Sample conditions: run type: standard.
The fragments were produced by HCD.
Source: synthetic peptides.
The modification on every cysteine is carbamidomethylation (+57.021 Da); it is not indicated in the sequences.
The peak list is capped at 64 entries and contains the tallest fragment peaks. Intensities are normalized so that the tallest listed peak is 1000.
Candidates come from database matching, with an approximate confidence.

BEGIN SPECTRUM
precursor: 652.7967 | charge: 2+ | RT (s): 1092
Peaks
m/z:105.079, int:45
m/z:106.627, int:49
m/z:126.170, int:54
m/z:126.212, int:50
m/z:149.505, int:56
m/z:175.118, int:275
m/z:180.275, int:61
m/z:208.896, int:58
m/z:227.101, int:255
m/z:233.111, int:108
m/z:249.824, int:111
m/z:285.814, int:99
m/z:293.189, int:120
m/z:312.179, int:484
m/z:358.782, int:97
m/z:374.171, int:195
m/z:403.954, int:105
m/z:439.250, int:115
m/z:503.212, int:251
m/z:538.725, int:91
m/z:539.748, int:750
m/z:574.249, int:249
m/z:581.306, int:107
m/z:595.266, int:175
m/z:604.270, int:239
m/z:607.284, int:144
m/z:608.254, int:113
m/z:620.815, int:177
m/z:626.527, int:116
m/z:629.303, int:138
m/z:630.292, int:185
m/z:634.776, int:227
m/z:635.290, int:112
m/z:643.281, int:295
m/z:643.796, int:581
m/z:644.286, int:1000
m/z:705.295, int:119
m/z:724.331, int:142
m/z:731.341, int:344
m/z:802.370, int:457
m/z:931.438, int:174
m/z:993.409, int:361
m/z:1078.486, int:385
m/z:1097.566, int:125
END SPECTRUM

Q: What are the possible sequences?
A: PEFEAMCKHR (99%)

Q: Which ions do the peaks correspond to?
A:
644.286 → parent-NH3^2
539.748 → y8^2
643.796 → parent-H2O^2
312.179 → y2
802.370 → y6
1078.486 → y8
993.409 → b8
731.341 → y5
175.118 → y1
227.101 → b2
503.212 → b4
574.249 → b5
604.270 → y9^2
374.171 → b3
595.266 → y9-H2O^2
931.438 → y7
705.295 → b6

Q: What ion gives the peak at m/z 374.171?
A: The signal at m/z 374.171 is annotated b3: the first 3 residues (PEF), charge 1+.

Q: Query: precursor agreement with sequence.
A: From the calculated m/z, 652.7974, an error of -1.0 ppm follows.

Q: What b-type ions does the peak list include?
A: b2, b3, b4, b5, b6 and b8.